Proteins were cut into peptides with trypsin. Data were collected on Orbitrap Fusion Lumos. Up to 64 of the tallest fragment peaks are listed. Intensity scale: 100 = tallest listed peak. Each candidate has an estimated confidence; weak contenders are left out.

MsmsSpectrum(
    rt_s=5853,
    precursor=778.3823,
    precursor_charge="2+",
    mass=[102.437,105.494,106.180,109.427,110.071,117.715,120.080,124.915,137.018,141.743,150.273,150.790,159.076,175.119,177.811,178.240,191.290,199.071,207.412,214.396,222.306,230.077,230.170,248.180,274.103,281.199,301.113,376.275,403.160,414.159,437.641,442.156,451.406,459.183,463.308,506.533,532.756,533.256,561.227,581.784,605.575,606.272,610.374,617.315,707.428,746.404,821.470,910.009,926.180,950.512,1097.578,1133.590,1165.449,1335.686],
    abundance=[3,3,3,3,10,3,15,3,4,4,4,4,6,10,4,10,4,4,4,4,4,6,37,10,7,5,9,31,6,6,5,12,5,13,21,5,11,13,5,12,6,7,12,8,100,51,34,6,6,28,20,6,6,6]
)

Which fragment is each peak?
376.275 is y1 +K(tmt) | 463.308 is y2 +S | 610.374 is y3 +F | 707.428 is y4 +P | 821.470 is y5 +N | 950.512 is y6 +E | 1097.578 is y7 +F | 159.076 is b2 +SA | 274.103 is b3 +D | 459.183 is b5 +NA | 442.156 is b5-NH3 | 230.077 is internal DN | 301.113 is internal ADN | 120.080 is Imm-F | 230.170 is intact tag

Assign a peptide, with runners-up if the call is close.
- SADNAFENPFSK(tmt)	0.99

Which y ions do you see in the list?
y1, y2, y3, y4, y5, y6 and y7.

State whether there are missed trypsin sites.
No missed cleavages.